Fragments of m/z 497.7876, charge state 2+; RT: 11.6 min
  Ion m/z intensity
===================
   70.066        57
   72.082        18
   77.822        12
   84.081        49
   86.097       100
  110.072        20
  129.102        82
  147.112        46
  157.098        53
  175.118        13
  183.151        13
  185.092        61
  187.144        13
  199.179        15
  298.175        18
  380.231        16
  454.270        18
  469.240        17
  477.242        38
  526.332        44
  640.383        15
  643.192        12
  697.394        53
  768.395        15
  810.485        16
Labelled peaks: 70.066 imm. P, 84.081 imm. K-NH3, 86.097 imm. L/I, 129.102 y1-H2O, 147.112 y1, 157.098 a2, 185.092 b2, 298.175 b3, 454.270 y9^2, 469.240 b5, 526.332 y5, 640.383 y6, 697.394 y7, 810.485 y8
Assignment: SPLGNPPGKK (99%)
Modified residues: none
Calculated mass: 993.5607 Da
Precursor error: -0.1 ppm
Explained intensity: 77%
Bond coverage: 6 of 9
Organism: Homo sapiens
Measured neutral mass: 993.561 Da
Order taken from the database: P6-K9

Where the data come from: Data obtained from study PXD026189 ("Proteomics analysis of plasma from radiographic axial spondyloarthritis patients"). The sample was obtained from Homo sapiens. Experimental condition: material: depleted plasma; treatment: adalimumab; clinical group: axial spondyloarthritis, non-responder. Digest: trypsin. Analysis was carried out on Q Exactive HF.